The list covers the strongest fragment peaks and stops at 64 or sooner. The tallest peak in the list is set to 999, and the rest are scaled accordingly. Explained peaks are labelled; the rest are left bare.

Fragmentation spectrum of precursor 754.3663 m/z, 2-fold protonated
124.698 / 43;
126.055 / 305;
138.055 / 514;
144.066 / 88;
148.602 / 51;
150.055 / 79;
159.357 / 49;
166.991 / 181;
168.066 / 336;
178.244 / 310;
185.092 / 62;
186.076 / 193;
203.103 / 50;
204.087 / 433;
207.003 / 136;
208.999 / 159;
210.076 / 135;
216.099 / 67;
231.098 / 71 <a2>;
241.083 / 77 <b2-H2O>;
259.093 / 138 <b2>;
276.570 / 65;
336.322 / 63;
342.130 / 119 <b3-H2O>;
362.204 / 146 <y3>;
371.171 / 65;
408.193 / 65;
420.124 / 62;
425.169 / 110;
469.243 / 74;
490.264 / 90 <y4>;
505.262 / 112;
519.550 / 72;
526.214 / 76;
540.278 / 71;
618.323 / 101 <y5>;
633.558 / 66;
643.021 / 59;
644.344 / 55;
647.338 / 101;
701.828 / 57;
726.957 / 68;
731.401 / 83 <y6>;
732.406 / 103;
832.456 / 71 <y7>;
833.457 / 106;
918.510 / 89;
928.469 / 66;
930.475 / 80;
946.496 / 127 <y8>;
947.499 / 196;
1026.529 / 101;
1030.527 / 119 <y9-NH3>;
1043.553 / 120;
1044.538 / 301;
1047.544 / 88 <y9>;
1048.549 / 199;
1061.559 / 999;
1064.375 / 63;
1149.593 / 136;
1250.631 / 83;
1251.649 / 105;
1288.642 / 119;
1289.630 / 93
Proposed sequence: EETTTNTIQQSQK
Confidence: high
Lower-ranked matches: none
Mods: none; Chemical formula: C60H102N18O27; Cleavages seen: 8 of 12; Protein: Hyaluronate lyase (SP_0314, Q54873)

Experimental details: Taxonomy: Streptococcus pneumoniae. Sample conditions: strain: CCUG 17113; material: intact cells (surface-shaved peptides); medium: Columbia agar with 5% horse blood; time: 18 h (stationary phase); extract: trypsin surface shaving; method: Orbitrap Fusion Lumos, DDA. Enzyme used for proteolysis: trypsin.